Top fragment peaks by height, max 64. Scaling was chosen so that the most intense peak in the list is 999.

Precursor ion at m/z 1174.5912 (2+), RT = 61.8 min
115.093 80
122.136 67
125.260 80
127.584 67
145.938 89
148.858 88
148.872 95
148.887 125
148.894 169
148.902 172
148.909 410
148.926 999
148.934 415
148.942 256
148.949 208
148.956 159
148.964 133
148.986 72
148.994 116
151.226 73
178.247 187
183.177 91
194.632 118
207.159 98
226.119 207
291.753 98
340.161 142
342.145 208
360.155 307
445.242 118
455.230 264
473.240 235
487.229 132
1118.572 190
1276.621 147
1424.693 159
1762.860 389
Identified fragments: [(1118.572, "y(10)"), (1762.860, "y(16)"), (360.155, "b(3) +[Gln->pyro-Glu]-QFT"), (473.240, "b(4) +L"), (342.145, "b(3)-H2O"), (455.230, "b(4)-H2O"), (445.242, "a(4)"), (340.161, "internal-PQN"), (487.229, "internal-PQNF")]
Possible peptides:
1) [Gln->pyro-Glu]-QFTLLPQNFSAENGELTNTLK - 0.90
Molecular formula: C105H162N26O35
Matched intensity: 29%
Bonds covered: 4 of 20
Observed mass: 2347.168 Da

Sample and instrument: In terms of species, the sample is from Prevotella intermedia ATCC 25611 = DSM 20706. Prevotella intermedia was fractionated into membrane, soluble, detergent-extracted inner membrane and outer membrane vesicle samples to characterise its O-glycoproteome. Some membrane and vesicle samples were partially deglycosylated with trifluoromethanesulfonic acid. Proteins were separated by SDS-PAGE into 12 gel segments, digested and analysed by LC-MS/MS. Sample conditions: strain: ATCC 25611. The digest was prepared with trypsin. Instrument | Orbitrap Fusion Lumos.